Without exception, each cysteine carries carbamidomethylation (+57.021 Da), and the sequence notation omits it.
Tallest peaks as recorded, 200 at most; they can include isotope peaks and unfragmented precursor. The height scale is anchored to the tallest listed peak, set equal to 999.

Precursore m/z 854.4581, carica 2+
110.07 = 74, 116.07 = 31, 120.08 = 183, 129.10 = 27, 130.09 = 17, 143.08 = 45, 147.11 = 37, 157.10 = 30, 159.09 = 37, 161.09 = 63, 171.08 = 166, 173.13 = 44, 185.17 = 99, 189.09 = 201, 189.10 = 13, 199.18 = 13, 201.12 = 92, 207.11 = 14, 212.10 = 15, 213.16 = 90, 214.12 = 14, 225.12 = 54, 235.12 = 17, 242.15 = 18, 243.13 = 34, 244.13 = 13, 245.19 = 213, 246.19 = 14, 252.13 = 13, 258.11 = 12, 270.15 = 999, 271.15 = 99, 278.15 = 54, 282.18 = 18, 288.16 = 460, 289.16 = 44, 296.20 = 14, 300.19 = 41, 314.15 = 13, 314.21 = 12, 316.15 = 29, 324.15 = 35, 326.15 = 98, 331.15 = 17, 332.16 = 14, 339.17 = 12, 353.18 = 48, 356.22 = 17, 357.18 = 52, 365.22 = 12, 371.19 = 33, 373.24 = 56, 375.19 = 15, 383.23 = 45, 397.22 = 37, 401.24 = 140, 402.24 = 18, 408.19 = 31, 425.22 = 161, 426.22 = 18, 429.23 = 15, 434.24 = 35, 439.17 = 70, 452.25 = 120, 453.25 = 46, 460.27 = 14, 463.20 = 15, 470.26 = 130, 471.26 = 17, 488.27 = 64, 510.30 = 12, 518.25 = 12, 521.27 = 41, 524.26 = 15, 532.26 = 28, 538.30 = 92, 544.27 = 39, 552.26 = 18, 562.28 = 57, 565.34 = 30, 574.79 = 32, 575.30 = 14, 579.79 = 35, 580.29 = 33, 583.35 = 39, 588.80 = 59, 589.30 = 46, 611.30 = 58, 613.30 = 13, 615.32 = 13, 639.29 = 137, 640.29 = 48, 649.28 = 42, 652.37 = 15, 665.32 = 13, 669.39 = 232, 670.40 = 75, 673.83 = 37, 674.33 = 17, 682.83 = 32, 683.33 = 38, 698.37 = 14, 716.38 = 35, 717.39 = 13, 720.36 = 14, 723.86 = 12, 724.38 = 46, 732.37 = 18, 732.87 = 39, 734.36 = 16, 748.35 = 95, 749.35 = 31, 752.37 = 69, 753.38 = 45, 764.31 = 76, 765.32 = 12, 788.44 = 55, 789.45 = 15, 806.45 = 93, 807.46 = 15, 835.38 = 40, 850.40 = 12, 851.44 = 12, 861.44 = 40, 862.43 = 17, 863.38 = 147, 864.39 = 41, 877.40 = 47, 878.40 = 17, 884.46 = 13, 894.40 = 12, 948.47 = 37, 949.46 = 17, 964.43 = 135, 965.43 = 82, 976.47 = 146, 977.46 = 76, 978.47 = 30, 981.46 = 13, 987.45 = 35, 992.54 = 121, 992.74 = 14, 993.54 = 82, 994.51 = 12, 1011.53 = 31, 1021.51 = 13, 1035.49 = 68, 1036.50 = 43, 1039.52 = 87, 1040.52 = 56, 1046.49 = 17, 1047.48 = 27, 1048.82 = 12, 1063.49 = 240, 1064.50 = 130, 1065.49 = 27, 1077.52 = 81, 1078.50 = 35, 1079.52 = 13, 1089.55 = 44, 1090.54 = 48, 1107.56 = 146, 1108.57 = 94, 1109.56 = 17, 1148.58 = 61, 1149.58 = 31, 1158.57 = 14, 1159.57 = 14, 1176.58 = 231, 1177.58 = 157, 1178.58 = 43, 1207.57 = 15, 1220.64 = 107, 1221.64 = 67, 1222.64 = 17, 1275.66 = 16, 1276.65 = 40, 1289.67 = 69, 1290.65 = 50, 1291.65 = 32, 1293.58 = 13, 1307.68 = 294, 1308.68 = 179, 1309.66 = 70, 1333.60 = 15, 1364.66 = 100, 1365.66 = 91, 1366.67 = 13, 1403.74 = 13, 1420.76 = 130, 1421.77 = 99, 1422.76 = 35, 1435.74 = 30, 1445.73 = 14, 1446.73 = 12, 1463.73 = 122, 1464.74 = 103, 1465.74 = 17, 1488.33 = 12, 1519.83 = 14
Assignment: STVLSLDWHPNNVLL
Confidence in the match: high, 99%
Mods: none; Calculated monoisotopic mass: 1706.8992 Da; Intensity explained: 58%; Neutral mass: 1706.902 Da
Labelled peaks: b3-H2O = 270.15, b3 = 288.16, y11 = 1307.68, y6 = 669.39, y2 = 245.19, b2 = 189.09, y11 isotope = 1308.68, b2-H2O = 171.08, int PNNV = 425.22, y9 = 1107.56, b4 = 401.24, y12 = 1420.76, b5-H2O = 470.26, b13 = 1463.73, y8 = 992.54, y10 = 1220.64, b13 isotope = 1464.74, b12 = 1364.66, b3-H2O isotope = 271.15, int VL-CO = 185.17, y12 isotope = 1421.77, int PNN = 326.15, y9 isotope = 1108.57, y7 = 806.45, int PNNVL = 538.30, int TV = 201.12, b12 isotope = 1365.66, int VL = 213.16, b9 = 1039.52, y8 isotope = 993.54, y6 isotope = 670.40, immonium H = 110.07, int DWH = 439.17, y11-H2O = 1289.67, y10 isotope = 1221.64, b5 = 488.27, a2 = 161.09, b9 isotope = 1040.52, a4 = 373.24, y11-NH3 = 1290.65, y9-H2O isotope = 1090.54, b4-H2O = 383.23, b3 isotope = 289.16, y9-H2O = 1089.55, int TV-CO = 173.13, int VLS = 300.19, b6-H2O = 583.35, b12++ isotope = 683.33, immonium W = 159.09, b12-H2O++ = 673.83, b7 = 716.38, int WH = 324.15, y12 2nd isotope = 1422.76, b12++ = 682.83, y11-NH3 isotope = 1291.65, a9 = 1011.53, a13 = 1435.74, int SLD = 316.15, int PNNV isotope = 426.22, int LDWH = 552.26, b4 isotope = 402.24, int VLS-H2O = 282.18, b13++ = 732.37, y10 2nd isotope = 1222.64, b5-H2O isotope = 471.26, b13 2nd isotope = 1465.74, int HP = 235.12, b12-H2O++ isotope = 674.33, int LSLD = 429.23, y7 isotope = 807.46, y6-NH3 = 652.37, int HPNN = 463.20, int PN = 212.10, y2 isotope = 246.19, y13 = 1519.83, int TVL-H2O = 296.20, a5 = 460.27, int NV = 214.12, b8-H2O = 884.46, b12 2nd isotope = 1366.67, b7 isotope = 717.39, y12-NH3 = 1403.74, b9-H2O = 1021.51, int TVL = 314.21, b13-NH3++ = 723.86

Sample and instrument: Sample origin: Homo sapiens. Fragmentation = HCD.